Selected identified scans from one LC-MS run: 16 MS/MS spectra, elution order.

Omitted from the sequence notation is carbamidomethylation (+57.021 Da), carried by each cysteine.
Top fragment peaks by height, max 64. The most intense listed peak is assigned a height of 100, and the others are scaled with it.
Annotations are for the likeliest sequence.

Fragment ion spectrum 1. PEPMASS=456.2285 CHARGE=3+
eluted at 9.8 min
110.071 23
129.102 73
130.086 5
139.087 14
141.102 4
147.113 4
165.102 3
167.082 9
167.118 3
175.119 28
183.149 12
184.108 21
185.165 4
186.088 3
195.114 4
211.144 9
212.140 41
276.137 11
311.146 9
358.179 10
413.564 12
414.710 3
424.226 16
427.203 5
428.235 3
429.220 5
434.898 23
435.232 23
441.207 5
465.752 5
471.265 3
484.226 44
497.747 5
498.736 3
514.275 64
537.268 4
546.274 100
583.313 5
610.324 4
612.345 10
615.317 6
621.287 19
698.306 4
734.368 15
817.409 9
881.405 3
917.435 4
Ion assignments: 175.119 y1 +R | 427.203 y3 +HD | 484.226 y4 +G | 621.287 y5 +H | 311.146 y5²⁺ | 734.368 y6 +L | 881.405 y7 +M[+15.9949] | 441.207 y7²⁺ | 497.747 y8²⁺ +L | 546.274 y9²⁺ +P | 610.324 y10²⁺ +K | 276.137 b2 +M[+15.9949]K | 817.409 y7-CH4SO | 465.752 y8-CH4SO²⁺ | 514.275 y9-CH4SO²⁺ | 537.268 y9-H2O²⁺ | 212.140 b2-CH4SO | 434.898 prec-CH4SO³⁺ | 358.179 int. PLM[+15.9949] | 471.265 int. PLM[+15.9949]L | 110.071 imm H | 435.232 prec-CH4SO³⁺+i
Top candidate: M[+15.9949]KPLM[+15.9949]LHGHDR
Posterior probability: 99%
Bond coverage: 9 of 10; Taxon: Nasonia vitripennis

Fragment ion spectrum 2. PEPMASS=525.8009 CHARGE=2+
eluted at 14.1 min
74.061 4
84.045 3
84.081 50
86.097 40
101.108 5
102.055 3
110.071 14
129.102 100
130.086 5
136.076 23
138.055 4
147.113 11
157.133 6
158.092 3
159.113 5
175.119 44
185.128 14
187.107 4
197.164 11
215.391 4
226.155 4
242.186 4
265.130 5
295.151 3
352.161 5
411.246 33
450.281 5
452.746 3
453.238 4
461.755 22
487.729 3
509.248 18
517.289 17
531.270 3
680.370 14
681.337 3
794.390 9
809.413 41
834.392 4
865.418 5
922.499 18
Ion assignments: 147.113 y1 +K | 450.281 y3 +FR | 680.370 y5 +TE | 809.413 y6 +E | 922.499 y7 +I | 461.755 y7²⁺ | 242.186 b2 +KI | 452.746 b7²⁺ | 129.102 y1-H2O | 130.086 y1-NH3 | 453.238 y7-NH3²⁺ | 101.108 a1 | 517.289 prec-NH3²⁺ | 74.061 imm T | 84.045 imm E-H2O | 84.081 imm K-NH3 | 86.097 imm L/I | 102.055 imm E
Top candidate: KIETEFRK
Posterior probability: 99%
Bond coverage: 5 of 7; Taxon: Nasonia vitripennis

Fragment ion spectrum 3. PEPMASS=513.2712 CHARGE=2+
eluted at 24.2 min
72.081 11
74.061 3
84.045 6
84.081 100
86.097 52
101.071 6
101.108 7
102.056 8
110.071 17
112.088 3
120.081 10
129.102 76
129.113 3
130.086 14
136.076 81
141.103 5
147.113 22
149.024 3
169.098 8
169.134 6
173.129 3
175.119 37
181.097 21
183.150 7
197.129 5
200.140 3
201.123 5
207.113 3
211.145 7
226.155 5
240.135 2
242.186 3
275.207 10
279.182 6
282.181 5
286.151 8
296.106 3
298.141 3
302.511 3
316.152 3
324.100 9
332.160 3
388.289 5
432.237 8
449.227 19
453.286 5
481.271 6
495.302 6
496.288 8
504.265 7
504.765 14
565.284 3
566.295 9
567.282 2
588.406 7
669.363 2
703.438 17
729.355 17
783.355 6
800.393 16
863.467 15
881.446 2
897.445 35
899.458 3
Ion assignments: 175.119 y1 +R | 566.295 y4 +YLD | 729.355 y5 +Y | 800.393 y6 +A | 897.445 y7 +P | 449.227 y7²⁺ | 226.155 b2 +KP | 279.182 b3-H2O | 101.108 a1 | 504.265 prec-H2O²⁺ | 504.765 prec-NH3²⁺ | 332.160 int. PAY | 84.081 imm K-NH3 | 86.097 imm L/I | 112.088 imm R-NH3 | 129.113 imm R | 136.076 imm Y
Top candidate: KPAYYLDR
Posterior probability: 90%
Bond coverage: 5 of 7; Taxon: Nasonia vitripennis

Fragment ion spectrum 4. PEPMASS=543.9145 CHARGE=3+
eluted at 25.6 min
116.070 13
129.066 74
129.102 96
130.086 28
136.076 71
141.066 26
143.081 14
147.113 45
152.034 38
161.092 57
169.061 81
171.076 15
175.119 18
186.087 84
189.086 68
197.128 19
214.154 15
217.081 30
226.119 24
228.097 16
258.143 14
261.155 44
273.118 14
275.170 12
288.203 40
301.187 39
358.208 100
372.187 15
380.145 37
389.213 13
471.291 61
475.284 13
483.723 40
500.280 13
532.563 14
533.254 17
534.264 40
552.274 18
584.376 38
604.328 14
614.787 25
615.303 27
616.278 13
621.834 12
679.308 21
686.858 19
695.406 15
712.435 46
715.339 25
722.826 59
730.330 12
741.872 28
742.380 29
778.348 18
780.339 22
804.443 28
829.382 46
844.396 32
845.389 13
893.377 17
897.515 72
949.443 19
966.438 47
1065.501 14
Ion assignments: 147.113 y1 +K | 261.155 y2 +N | 389.213 y3 +Q | 552.274 y4 +Y | 715.339 y5 +Y | 829.382 y6 +N | 966.438 y7 +H | 483.723 y7²⁺ | 1065.501 y8 +V | 533.254 y8²⁺ | 614.787 y9²⁺ +Y | 679.308 y10²⁺ +E | 722.826 y11²⁺ +S | 186.087 b2 +GQ | 273.118 b3 +S | 129.102 y1-H2O | 130.086 y1-NH3 | 372.187 y3-NH3 | 534.264 y4-H2O | 778.348 y12-NH3²⁺ | 169.061 b2-NH3 | 380.145 int. SEY | 136.076 imm Y
Top candidate: GQSEYVHNYYQNK
Posterior probability: 99%
Bond coverage: 11 of 12; Taxon: Nasonia vitripennis
Probable second peptide in the scan: TSGQQILGPGK, 2+, precursor 543.30. Ions: 189.086 b2 | 301.187 y3 | 358.208 y4 | 471.291 y5 | 584.376 y6 | 615.303 b6 | 712.435 y7 | 897.515 y9

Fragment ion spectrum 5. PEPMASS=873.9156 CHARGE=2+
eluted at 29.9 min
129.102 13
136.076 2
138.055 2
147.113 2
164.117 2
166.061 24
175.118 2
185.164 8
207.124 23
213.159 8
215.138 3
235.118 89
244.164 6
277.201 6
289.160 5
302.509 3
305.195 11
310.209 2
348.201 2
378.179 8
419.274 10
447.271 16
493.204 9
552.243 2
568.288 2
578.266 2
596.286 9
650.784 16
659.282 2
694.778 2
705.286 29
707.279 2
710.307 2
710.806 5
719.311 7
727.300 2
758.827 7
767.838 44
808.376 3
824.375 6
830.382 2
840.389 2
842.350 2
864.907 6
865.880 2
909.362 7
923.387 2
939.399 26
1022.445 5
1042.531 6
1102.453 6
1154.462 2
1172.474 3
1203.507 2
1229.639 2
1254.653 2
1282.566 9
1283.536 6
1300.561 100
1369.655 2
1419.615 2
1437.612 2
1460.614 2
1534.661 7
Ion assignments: 147.113 y1 +K | 378.179 y3 +CA | 493.204 y4 +D | 705.286 y6 +PD | 842.350 y7 +H | 939.399 y8 +P | 1102.453 y9 +Y | 1203.507 y10 +T | 1300.561 y11 +P | 650.784 y11²⁺ | 1437.612 y12 +H | 719.311 y12²⁺ | 1534.661 y13 +P | 767.838 y13²⁺ | 824.375 y14²⁺ +L | 213.159 b2 +VL | 310.209 b3 +P | 447.271 b4 +H | 1042.531 b9 | 1369.655 b12 +PDD | 129.102 y1-H2O | 1282.566 y11-H2O | 1283.536 y11-NH3 | 1419.615 y12-H2O | 710.307 y12-H2O²⁺ | 710.806 y12-NH3²⁺ | 758.827 y13-H2O²⁺ | 185.164 a2 | 419.274 a4 | 864.907 prec-H2O²⁺ | 207.124 int. PH-CO | 235.118 int. PH | 348.201 int. LPH | 136.076 imm Y
Top candidate: VLPHPTYPHPDDCAK
Posterior probability: 99%
Bond coverage: 12 of 14; Taxon: Nasonia vitripennis

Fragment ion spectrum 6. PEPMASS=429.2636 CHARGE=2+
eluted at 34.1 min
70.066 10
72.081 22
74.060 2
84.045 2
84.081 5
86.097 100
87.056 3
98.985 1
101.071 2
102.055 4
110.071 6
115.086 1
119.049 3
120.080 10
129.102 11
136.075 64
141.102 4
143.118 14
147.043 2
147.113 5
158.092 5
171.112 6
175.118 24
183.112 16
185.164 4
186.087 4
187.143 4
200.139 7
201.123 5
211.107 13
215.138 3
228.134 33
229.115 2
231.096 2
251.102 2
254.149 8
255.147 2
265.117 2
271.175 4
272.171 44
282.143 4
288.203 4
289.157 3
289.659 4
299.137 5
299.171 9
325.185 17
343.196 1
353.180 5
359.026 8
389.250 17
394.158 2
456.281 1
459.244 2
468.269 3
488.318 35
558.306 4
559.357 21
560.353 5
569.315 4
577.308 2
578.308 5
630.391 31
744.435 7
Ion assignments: 175.118 y1 +R | 288.203 y2 +I | 389.250 y3 +T | 488.318 y4 +V | 559.357 y5 +A | 630.391 y6 +A | 744.435 y7 +N | 228.134 b2 +LN | 299.171 b3 +A | 158.092 y1-NH3 | 211.107 b2-NH3 | 282.143 b3-NH3 | 353.180 b4-NH3 | 200.139 a2 | 271.175 a3 | 143.118 int. AV-CO | 171.112 int. AV | 183.112 int. VT-H2O | 186.087 int. NA | 187.143 int. TI-CO | 201.123 int. VT | 215.138 int. TI | 343.196 int. AAVT | 72.081 imm V | 74.060 imm T | 86.097 imm L/I | 87.056 imm N
Top candidate: LNAAVTIR
Posterior probability: 99%
Bond coverage: 7 of 7; Taxon: Nasonia vitripennis

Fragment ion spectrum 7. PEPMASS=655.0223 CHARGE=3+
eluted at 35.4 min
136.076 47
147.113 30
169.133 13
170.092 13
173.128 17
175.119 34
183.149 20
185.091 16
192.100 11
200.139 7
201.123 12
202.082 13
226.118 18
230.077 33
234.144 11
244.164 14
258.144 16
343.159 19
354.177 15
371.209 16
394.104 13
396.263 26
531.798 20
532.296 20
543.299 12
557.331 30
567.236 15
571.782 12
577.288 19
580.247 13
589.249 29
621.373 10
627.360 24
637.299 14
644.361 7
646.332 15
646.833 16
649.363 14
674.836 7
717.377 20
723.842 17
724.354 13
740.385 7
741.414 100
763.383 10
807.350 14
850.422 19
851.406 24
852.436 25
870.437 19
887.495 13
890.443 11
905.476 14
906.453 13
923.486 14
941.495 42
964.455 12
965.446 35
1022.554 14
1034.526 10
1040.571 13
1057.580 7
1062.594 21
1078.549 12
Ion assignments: 147.113 y1 +K | 557.331 y5 | 644.361 y6 +S | 741.414 y7 +P | 371.209 y7²⁺ | 941.495 y9 +AE | 1040.571 y10 +V | 200.139 b2 +KA | 396.263 b4 +PV | 621.373 b6 +PQ | 923.486 b9 +QSS | 1022.554 b10 +V | 258.144 y2-H2O | 852.436 y8-H2O | 905.476 b9-H2O | 906.453 b9-NH3 | 354.177 int. PQQ
Top candidate: KAPVPQQSSVAEPSPLAEK
Posterior probability: 99%
Bond coverage: 9 of 18

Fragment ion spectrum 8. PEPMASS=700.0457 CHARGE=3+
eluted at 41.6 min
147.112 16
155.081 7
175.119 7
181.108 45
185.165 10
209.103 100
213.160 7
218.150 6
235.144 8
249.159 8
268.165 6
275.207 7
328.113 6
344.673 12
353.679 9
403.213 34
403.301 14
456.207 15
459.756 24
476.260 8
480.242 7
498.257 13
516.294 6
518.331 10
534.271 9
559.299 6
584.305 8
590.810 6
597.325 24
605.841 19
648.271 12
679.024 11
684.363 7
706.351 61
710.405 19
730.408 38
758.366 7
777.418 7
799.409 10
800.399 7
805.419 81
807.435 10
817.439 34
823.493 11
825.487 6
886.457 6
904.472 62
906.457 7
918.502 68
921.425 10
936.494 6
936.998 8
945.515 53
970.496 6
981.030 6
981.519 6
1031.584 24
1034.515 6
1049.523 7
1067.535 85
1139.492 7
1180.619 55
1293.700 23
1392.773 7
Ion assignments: 147.112 y1 +K | 275.207 y2 +K | 403.301 y3 +K | 518.331 y4 +D | 730.408 y6 +PD | 817.439 y7 +S | 904.472 y8 +S | 1067.535 y9 +Y | 534.271 y9²⁺ | 1180.619 y10 +I | 590.810 y10²⁺ | 1293.700 y11 +I | 1392.773 y12 +V | 945.515 y17²⁺ | 981.030 y18²⁺ +A | 209.103 b2 +HA | 476.260 b5 +PGL | 706.351 b7 +TE | 353.679 b7²⁺ | 805.419 b8 +V | 403.213 b8²⁺ | 918.502 b9 +I | 459.756 b9²⁺ | 1031.584 b10 +I | 516.294 b10²⁺ | 886.457 y8-H2O | 1049.523 y9-H2O | 936.998 y17-NH3²⁺ | 559.299 b6-H2O | 344.673 b7-H2O²⁺ | 181.108 a2 | 155.081 int. PG | 185.165 int. VI-CO | 213.160 int. VI | 268.165 int. PGL | 328.113 int. PDD | 456.207 int. PDDK | 498.257 int. PGLTE | 584.305 int. PDDKK | 597.325 int. PGLTEV
Top candidate: HAPGLTEVIIYSSPDDKKK
Posterior probability: 99%
Bond coverage: 14 of 18

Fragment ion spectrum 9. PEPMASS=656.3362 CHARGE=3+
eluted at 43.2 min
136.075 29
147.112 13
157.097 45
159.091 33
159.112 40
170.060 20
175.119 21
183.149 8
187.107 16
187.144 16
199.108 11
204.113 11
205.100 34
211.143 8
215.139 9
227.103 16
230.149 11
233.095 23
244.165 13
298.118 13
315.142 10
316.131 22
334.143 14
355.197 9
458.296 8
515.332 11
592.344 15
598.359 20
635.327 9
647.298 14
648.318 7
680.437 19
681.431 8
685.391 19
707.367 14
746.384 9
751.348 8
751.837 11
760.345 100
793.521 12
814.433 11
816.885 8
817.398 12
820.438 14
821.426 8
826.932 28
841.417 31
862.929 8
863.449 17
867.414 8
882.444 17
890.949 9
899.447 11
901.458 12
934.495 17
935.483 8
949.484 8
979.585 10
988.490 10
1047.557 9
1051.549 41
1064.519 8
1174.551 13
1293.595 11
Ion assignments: 175.119 y1 +R | 841.417 y8 | 1051.549 y10 +PL | 826.932 y16²⁺ | 890.949 y17²⁺ +Q | 315.142 b2 +WQ | 882.444 y17-NH3²⁺ | 298.118 b2-NH3 | 159.091 imm W
Top candidate: WQADSVTKPLPSPSPNSR
Posterior probability: 90%
Bond coverage: 5 of 17
Probable second peptide in the scan: TMTLPENDDELDSTTKR, 3+, precursor 655.97. Ions: 233.095 b2 | 334.143 b3 | 592.344 y5 | 707.367 y6 | 1064.519 y9 | 1293.595 y11

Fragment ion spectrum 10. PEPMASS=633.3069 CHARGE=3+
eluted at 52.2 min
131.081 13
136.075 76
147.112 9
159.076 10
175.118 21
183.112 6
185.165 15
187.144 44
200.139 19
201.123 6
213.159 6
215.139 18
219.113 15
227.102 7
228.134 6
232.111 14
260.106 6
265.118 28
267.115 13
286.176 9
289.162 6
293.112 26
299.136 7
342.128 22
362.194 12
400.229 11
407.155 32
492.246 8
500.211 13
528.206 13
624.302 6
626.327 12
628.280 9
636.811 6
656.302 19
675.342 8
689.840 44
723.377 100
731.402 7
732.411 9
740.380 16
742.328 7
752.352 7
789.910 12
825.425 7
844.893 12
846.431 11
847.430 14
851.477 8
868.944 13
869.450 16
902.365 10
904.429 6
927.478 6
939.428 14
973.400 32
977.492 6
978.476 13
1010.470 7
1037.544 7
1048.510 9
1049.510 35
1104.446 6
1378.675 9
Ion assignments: 175.118 y1 +R | 400.229 y3 +PQ | 626.327 y5 +PE | 723.377 y6 +P | 362.194 y6²⁺ | 851.477 y7 +K | 1037.544 y8 +W | 1378.675 y11 +PED | 689.840 y11²⁺ | 293.112 b2 +YE | 407.155 b3 +N | 628.280 b10-NH3²⁺ | 265.118 a2 | 342.128 int. PED | 528.206 int. PEDW | 656.302 int. PEDWK | 136.075 imm Y
Top candidate: YENIPEDWKPPEPQR
Posterior probability: 99%
Bond coverage: 9 of 14; Taxon: Nasonia vitripennis

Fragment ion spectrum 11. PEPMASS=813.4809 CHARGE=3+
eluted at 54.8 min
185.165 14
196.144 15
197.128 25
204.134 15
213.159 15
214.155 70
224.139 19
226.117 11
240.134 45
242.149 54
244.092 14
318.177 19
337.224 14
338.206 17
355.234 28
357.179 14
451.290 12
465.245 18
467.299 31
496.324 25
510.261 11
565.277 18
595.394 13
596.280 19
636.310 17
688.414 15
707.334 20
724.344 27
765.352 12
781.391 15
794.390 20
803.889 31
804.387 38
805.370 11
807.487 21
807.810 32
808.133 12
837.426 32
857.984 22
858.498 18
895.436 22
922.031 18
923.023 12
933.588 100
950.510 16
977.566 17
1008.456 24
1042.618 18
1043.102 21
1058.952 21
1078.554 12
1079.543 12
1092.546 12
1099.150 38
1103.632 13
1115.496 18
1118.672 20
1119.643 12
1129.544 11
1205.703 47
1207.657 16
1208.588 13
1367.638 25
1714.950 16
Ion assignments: 496.324 y4 | 595.394 y5 +V | 933.588 y8 +PQI | 467.299 y8²⁺ | 1118.672 y10 +GQ | 1205.703 y11 +S | 1714.950 y16 | 857.984 y16²⁺ | 922.031 y17²⁺ +K | 1042.618 y19²⁺ +LQ | 1099.150 y20²⁺ +I | 242.149 b2 +QI | 355.234 b3 +I | 224.139 b2-H2O | 337.224 b3-H2O | 338.206 b3-NH3 | 451.290 b4-NH3 | 1103.632 b10-NH3 | 214.155 a2 | 807.487 prec-H2O³⁺ | 807.810 prec-NH3³⁺ | 185.165 int. IV-CO | 213.159 int. IV | 226.117 int. QP | 688.414 int. PQIVHL
Top candidate: QIILQKPGQNISGQPQIVHLVK
Posterior probability: 90%
Bond coverage: 9 of 21

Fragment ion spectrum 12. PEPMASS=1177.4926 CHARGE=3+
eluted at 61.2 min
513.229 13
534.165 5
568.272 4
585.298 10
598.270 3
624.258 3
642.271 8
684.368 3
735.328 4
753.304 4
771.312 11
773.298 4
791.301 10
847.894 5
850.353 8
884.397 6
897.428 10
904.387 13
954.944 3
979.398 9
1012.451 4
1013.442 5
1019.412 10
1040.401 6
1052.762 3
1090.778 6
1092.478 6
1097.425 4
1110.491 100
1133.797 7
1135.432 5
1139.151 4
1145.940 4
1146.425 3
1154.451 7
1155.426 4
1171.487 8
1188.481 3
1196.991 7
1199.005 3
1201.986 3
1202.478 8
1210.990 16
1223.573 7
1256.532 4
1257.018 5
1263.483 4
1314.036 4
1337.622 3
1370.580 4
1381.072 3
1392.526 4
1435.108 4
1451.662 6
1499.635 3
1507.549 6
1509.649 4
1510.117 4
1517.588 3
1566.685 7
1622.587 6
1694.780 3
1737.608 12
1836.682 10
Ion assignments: 513.229 y4 | 642.271 y5 +E | 771.312 y6 +E | 884.397 y7 +I | 1013.442 y8 +E | 1110.491 y9 +P | 1223.573 y10 +I | 1337.622 y11 +N | 1451.662 y12 +N | 1566.685 y13 +D | 1694.780 y14 +K | 847.894 y14²⁺ | 897.428 y15²⁺ +V | 954.944 y16²⁺ +D | 1012.451 y17²⁺ +D | 1199.005 y20²⁺ +EED | 1256.532 y21²⁺ +D | 1314.036 y22²⁺ +D | 1370.580 y23²⁺ +I | 1435.108 y24²⁺ +E | 1139.151 y29³⁺ | 534.165 b5 | 791.301 b7 +KE | 904.387 b8 +I | 1019.412 b9 +D | 1263.483 b11 +DE | 1392.526 b12 +E | 1507.549 b13 +D | 1622.587 b14 +D | 1737.608 b15 +D | 1836.682 b16 +V | 1040.401 b18²⁺ +KD | 1097.425 b19²⁺ +N | 1154.451 b20²⁺ +N | 1210.990 b21²⁺ +I | 624.258 y5-H2O | 753.304 y6-H2O | 1092.478 y9-H2O | 773.298 b7-H2O | 1145.940 b20-NH3²⁺ | 1201.986 b21-H2O²⁺ | 1202.478 b21-NH3²⁺ | 1171.487 prec-H2O³⁺ | 598.270 int. PEIEE | 735.328 int. PEIEEH
Top candidate: DSSEDKEIDDEEDDDVKDNNIPEIEEHDEL
Posterior probability: 99%
Bond coverage: 23 of 29

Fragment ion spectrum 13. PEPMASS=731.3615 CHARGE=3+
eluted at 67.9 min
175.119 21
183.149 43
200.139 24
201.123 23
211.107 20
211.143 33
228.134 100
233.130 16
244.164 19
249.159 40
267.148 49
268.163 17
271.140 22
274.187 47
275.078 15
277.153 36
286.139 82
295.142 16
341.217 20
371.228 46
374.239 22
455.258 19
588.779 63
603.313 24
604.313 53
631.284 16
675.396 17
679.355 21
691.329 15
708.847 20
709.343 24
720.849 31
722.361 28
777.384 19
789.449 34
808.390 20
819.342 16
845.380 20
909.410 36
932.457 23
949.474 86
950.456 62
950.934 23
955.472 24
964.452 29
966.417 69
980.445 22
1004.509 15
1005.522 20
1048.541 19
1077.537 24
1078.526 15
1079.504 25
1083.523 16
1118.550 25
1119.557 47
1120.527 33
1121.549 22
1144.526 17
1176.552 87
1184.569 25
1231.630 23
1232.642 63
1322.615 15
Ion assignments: 374.239 y3 +NLK | 244.164 y4²⁺ +I | 675.396 y6 +ST | 789.449 y7 +N | 949.474 y8 +C | 1048.541 y9 +V | 1322.615 y11 +CN | 286.139 b3 +IGD | 1144.526 b11 | 709.343 y12-H2O²⁺
Top candidate: IGDIPSSSICNVCNSTINLK
Posterior probability: 90%
Bond coverage: 8 of 19

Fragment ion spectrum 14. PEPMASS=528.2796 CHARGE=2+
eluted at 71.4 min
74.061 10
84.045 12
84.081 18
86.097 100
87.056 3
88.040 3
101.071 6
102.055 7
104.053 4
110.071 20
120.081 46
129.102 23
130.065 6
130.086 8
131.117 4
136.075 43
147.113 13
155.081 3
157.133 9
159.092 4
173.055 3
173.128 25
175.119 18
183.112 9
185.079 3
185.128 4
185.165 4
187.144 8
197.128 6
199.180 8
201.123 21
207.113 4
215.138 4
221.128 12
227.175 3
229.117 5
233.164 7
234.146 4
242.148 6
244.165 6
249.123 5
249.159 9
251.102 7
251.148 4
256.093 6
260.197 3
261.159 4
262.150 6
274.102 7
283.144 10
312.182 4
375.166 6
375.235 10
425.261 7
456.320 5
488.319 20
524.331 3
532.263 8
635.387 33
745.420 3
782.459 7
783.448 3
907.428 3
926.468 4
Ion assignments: 175.119 y1 +R | 262.150 y2 +S | 375.235 y3 +I | 488.319 y4 +I | 635.387 y5 +F | 782.459 y6 +F | 173.055 b2 +GD | 274.102 b3 +T | 256.093 b3-H2O | 74.061 imm T | 86.097 imm L/I | 88.040 imm D | 120.081 imm F
Top candidate: GDTFFIISR
Posterior probability: 99%
Bond coverage: 7 of 8

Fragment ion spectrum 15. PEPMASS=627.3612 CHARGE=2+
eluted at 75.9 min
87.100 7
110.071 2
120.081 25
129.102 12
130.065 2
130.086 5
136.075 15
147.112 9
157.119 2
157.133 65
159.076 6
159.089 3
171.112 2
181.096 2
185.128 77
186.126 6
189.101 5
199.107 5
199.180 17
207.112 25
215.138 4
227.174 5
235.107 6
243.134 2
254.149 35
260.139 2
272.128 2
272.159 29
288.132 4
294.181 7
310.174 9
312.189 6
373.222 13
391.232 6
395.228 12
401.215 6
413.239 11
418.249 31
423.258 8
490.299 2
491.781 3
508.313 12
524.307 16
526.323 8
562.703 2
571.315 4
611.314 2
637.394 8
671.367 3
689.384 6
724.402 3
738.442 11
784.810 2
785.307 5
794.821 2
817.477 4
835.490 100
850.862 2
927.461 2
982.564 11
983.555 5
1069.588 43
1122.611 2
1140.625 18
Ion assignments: 147.112 y1 +K | 310.174 y2 +Y | 423.258 y3 +L | 524.307 y4 +T | 637.394 y5 +I | 738.442 y6 +T | 835.490 y7 +P | 418.249 y7²⁺ | 982.564 y8 +F | 491.781 y8²⁺ | 1069.588 y9 +S | 1140.625 y10 +A | 185.128 b2 +IA | 272.159 b3 +S | 129.102 y1-H2O | 130.086 y1-NH3 | 817.477 y7-H2O | 1122.611 y10-H2O | 254.149 b3-H2O | 401.215 b4-H2O | 157.133 a2 | 159.076 int. AS | 171.112 int. PT-CO | 181.096 int. PT-H2O | 199.107 int. PT | 207.112 int. SF-CO | 215.138 int. TI | 235.107 int. SF | 294.181 int. PTI-H2O | 312.189 int. PTI | 413.239 int. PTIT | 526.323 int. PTITL | 689.384 int. PTITLY | 120.081 imm F | 136.075 imm Y
Top candidate: IASFPTITLYK
Posterior probability: 99%
Bond coverage: 10 of 10; Taxon: Nasonia vitripennis

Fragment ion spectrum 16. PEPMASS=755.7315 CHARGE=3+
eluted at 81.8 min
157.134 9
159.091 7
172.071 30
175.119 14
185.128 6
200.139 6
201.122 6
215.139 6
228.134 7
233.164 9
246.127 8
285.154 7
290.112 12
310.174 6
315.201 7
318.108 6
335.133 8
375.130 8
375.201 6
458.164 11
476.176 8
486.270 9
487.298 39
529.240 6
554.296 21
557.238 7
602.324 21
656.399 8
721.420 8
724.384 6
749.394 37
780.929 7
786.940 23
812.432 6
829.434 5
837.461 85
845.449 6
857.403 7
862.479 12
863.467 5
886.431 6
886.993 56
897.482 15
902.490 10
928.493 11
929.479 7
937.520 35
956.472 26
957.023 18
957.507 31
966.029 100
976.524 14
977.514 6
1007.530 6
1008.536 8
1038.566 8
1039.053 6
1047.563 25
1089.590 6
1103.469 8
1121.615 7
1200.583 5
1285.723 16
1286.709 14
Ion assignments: 175.119 y1 +R | 487.298 y4 +LQA | 602.324 y5 +D | 749.394 y6 +F | 375.201 y6²⁺ | 862.479 y7 +L | 976.524 y8 +N | 1285.723 y11 +PVL | 721.420 y12²⁺ +R | 786.940 y13²⁺ +M | 837.461 y14²⁺ +T | 886.993 y15²⁺ +V | 937.520 y16²⁺ +T | 966.029 y17²⁺ +G | 1047.563 y18²⁺ +Y | 172.071 b2 +GN | 335.133 b3 +Y | 845.449 y7-NH3 | 957.023 y17-H2O²⁺ | 957.507 y17-NH3²⁺ | 1038.566 y18-H2O²⁺ | 1039.053 y18-NH3²⁺ | 318.108 b3-NH3 | 375.130 b4-NH3 | 476.176 b5-NH3 | 200.139 int. LN-CO | 201.122 int. TV | 228.134 int. LN
Top candidate: GNYGTVTMRPVLNLFDLQAR
Posterior probability: 99%
Bond coverage: 14 of 19; Taxon: Nasonia vitripennis

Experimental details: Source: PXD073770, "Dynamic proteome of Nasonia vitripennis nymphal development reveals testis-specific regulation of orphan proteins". Taxonomy: Nasonia vitripennis. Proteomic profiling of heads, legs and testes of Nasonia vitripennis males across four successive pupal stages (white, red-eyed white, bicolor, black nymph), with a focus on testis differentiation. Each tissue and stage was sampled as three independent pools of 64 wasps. Proteins were subjected to digestion with trypsin. The peptides were measured on Q Exactive HF.